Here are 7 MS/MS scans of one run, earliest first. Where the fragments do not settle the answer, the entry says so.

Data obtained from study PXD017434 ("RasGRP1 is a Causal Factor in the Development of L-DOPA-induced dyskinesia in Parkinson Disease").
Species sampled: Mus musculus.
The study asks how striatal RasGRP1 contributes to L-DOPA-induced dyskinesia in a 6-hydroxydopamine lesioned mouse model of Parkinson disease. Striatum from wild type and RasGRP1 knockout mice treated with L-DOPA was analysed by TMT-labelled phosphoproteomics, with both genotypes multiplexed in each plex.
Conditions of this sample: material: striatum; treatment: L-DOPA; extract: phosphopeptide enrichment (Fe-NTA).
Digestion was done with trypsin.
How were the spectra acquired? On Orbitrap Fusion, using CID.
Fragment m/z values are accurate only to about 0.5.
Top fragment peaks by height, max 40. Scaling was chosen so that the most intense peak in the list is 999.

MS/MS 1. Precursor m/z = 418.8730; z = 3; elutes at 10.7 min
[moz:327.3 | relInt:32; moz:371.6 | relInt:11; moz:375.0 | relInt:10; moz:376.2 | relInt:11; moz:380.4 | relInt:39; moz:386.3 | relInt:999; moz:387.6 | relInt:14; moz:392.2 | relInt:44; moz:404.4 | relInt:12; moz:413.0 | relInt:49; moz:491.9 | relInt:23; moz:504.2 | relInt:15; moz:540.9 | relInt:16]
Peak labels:
ion	m/z
b4-H3PO4²⁺	327.3
b5-H3PO4²⁺	392.2
b7-H3PO4²⁺	491.9
p-H2O³⁺	413.0
Ranking:
#1 [TMT6plex]-RT[Phospho]PSEAER (moderate, 70%)
#2 [TMT6plex]-RTPS[Phospho]EAER (very low, 30%)
Localization is not certain.

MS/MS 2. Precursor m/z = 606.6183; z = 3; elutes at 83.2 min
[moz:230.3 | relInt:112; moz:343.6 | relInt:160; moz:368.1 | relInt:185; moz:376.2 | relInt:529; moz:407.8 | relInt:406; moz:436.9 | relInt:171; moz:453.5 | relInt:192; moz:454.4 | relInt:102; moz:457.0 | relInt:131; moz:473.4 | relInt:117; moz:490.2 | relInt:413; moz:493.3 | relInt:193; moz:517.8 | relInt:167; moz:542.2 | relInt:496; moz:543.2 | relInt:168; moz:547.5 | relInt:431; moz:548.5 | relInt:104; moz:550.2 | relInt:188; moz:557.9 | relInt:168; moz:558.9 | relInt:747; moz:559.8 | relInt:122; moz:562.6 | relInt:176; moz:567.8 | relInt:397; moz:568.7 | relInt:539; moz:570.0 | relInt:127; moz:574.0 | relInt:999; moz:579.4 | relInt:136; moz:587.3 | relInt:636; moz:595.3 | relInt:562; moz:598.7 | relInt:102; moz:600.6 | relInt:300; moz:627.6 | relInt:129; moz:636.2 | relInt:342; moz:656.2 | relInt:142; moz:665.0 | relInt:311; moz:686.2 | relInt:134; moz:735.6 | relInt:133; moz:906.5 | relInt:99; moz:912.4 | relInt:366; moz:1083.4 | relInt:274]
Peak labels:
ion	m/z
y1	376.2
y2	490.2
y3	547.5
y5	735.6
y5²⁺	368.1
y7	906.5
y7²⁺	453.5
y8²⁺	517.8
b5	912.4
b7	1083.4
b7²⁺	542.2
b9²⁺	636.2
b10²⁺	665.0
b4-H3PO4	686.2
b8-H3PO4²⁺	558.9
b8-H2O²⁺	598.7
b7-H3PO4²⁺ or b2-H2O	493.3
b9-H3PO4²⁺ or y4-NH3	587.3
p-H3PO4³⁺	574.0
p-H2O³⁺	600.6
y3+i	548.5
Ranking:
#1 [TMT6plex]-S[Phospho]NSWQGNMGGNK[TMT6plex] (moderate, 65%)
#2 [TMT6plex]-SNS[Phospho]WQGNMGGNK[TMT6plex] (very low, 35%)
Localization is not certain.

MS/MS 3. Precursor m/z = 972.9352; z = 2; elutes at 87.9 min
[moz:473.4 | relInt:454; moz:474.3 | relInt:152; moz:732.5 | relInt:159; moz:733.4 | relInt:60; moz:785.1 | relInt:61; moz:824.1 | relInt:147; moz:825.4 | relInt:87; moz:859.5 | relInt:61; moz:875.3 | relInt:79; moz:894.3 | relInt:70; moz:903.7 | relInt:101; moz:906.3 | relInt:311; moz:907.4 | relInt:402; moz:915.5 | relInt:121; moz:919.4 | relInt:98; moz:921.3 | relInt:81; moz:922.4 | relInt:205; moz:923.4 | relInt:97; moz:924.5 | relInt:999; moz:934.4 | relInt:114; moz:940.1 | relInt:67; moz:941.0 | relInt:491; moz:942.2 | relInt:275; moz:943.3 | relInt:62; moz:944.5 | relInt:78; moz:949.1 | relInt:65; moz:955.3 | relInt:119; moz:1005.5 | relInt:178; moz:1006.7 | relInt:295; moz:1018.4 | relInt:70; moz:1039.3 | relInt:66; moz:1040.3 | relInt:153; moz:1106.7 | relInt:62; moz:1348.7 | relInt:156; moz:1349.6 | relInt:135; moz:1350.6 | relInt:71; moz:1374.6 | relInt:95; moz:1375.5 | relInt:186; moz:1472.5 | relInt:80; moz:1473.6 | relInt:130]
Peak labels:
ion	m/z
y2	473.4
y5	732.5
y7	906.3
y8	1005.5
b8	940.1
b9	1039.3
b14	1472.5
y15-H3PO4²⁺	859.5
b7-NH3	824.1
b8-H2O	922.4
b14-H3PO4	1374.6
y2+i	474.3
y5+i	733.4
b8-H2O+i	923.4
Ranking:
#1 [Acetyl]-SEGES[Phospho]QTVVSSGSDPK[TMT6plex] (low, 50%)
#2 [Acetyl]-S[Phospho]EGESQTVVSSGSDPK[TMT6plex] (very low, 25%)
#3 [Acetyl]-SEGESQT[Phospho]VVSSGSDPK[TMT6plex] (very low, 20%)
Localization is not certain.

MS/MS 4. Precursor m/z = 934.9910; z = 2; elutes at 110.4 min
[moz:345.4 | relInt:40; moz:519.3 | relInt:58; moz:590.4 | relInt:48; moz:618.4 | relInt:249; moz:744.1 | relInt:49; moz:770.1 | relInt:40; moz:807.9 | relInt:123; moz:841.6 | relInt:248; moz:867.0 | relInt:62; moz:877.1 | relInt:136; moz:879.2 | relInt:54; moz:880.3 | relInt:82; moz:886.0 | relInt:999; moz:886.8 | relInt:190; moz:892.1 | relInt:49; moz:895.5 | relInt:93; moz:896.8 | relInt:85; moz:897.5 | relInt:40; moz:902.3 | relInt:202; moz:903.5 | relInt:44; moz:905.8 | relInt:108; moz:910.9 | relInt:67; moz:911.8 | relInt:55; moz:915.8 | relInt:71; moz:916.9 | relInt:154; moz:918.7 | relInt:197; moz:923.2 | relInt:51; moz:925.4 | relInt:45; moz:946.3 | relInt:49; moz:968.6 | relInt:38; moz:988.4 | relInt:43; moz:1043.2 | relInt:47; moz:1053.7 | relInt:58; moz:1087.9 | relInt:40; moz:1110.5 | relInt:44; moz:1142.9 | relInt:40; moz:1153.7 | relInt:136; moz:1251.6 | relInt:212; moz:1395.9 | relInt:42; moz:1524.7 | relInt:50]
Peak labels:
ion	m/z
y10	1251.6
y13	1524.7
b1	345.4
b3	519.3
b4	618.4
y6-H2O	895.5
y10-H3PO4	1153.7
b7-H2O	841.6
b13-H3PO4	1395.9
a4	590.4
p-H3PO4²⁺	886.0
Ranking:
#1 [TMT6plex]-DSSVPGSPSS[Phospho]IVAK[TMT6plex] (low, 40%)
#2 [TMT6plex]-DSSVPGS[Phospho]PSSIVAK[TMT6plex] (very low, 35%)
#3 [TMT6plex]-DSSVPGSPS[Phospho]SIVAK[TMT6plex] (very low, 10%)
Localization is not certain.

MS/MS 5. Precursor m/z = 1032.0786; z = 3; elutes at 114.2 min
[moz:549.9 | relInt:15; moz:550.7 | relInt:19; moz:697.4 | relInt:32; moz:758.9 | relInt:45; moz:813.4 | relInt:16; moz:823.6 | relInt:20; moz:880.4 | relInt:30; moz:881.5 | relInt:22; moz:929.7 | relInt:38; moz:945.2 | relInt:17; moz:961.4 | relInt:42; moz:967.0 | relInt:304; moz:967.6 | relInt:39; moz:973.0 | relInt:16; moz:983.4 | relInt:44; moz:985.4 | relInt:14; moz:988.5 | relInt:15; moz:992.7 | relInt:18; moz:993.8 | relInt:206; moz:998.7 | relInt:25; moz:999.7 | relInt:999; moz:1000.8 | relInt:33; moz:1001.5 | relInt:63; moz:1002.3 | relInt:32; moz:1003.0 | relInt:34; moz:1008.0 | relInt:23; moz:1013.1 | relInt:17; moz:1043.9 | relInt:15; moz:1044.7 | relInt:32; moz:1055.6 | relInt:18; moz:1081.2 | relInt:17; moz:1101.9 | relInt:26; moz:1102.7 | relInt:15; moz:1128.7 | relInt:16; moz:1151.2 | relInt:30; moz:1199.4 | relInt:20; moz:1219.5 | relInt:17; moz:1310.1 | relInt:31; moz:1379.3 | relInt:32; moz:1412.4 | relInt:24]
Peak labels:
ion	m/z
y5	697.4
b15²⁺	929.7
b16²⁺	993.8
b22²⁺	1379.3
y14-H2O²⁺	961.4
b15-H3PO4²⁺	880.4
p-H3PO4³⁺	999.7
Ranking:
#1 [TMT6plex]-GLMAGGRPEGQYS[Phospho]EDEDT[Phospho]DTEEYR (low, 55%)
#2 [TMT6plex]-GLMAGGRPEGQYS[Phospho]EDEDTDT[Phospho]EEYR (very low, 15%)
#3 [TMT6plex]-GLMAGGRPEGQYS[Phospho]EDEDTDTEEY[Phospho]R (very low, 15%)
Localization is not certain.

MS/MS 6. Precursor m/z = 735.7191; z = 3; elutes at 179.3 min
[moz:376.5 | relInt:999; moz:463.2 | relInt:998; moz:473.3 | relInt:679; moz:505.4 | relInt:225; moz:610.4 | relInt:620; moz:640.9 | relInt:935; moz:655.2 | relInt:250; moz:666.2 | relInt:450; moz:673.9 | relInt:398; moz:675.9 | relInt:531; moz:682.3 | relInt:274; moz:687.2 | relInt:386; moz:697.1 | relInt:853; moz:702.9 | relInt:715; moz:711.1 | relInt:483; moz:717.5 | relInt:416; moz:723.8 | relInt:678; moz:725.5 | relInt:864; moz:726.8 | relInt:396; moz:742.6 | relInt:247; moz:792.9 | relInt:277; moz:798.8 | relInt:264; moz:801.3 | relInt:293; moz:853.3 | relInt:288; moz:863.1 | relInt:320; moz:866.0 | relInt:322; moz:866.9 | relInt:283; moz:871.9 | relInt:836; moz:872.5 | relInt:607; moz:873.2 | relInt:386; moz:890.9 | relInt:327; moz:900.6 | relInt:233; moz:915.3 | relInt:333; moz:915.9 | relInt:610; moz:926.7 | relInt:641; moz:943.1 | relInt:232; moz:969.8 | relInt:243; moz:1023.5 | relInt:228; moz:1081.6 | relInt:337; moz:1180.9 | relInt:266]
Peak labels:
ion	m/z
y2	463.2
y4	725.5
y10²⁺	711.1
b10²⁺	640.9
b14²⁺	871.9
b15²⁺	915.9
b7-H3PO4	853.3
b14-H2O²⁺	863.1
y3 or b4	610.4
y12²⁺ or b13²⁺	798.8
p-H3PO4³⁺	702.9
Ranking:
#1 [TMT6plex]-VAPLSSS[Phospho]LDTSLDFSK[TMT6plex] (very low, 35%)
#2 [TMT6plex]-VAPLS[Phospho]SSLDTSLDFSK[TMT6plex] (very low, 30%)
#3 [TMT6plex]-VAPLSS[Phospho]SLDTSLDFSK[TMT6plex] (very low, 30%)
Localization is not certain.

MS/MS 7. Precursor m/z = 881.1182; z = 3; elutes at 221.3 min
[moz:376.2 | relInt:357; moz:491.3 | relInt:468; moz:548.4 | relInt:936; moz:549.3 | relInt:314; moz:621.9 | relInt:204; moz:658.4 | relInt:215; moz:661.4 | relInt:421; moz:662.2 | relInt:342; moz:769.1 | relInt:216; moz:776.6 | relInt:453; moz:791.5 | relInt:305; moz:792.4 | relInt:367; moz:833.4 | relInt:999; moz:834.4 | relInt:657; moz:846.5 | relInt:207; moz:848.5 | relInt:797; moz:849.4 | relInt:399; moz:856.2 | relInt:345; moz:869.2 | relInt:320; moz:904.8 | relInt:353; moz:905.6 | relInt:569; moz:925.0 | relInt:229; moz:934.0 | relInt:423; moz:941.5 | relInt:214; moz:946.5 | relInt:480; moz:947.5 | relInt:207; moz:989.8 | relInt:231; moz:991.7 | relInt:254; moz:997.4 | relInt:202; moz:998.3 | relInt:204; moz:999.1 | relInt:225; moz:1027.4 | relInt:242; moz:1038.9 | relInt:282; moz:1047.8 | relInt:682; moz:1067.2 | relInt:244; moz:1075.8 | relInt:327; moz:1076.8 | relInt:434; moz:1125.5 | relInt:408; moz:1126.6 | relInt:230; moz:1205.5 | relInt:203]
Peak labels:
ion	m/z
y1	376.2
y3	548.4
y4	661.4
y5	776.6
y6	833.4
y7	946.5
b4	658.4
b7	997.4
b8	1125.5
b14²⁺	904.8
b17²⁺	1047.8
b14-H3PO4²⁺	856.2
b17-H3PO4²⁺	998.3
y2 or b3	491.3
b18-H3PO4²⁺ or y17-H3PO4²⁺	1027.4
b18-H2O²⁺ or y17-H2O²⁺	1067.2
b18²⁺ or y17²⁺	1075.8
y3+i	549.3
y6+i	834.4
y7+i	947.5
b8+i	1126.6
Ranking:
#1 [TMT6plex]-SSSS[Phospho]PELQTLQDILGDLGDK[TMT6plex] (low, 45%)
#2 [TMT6plex]-SS[Phospho]SSPELQTLQDILGDLGDK[TMT6plex] (very low, 25%)
#3 [TMT6plex]-SSS[Phospho]SPELQTLQDILGDLGDK[TMT6plex] (very low, 20%)
#4 [TMT6plex]-S[Phospho]SSSPELQTLQDILGDLGDK[TMT6plex] (very low, 10%)
Localization is not certain.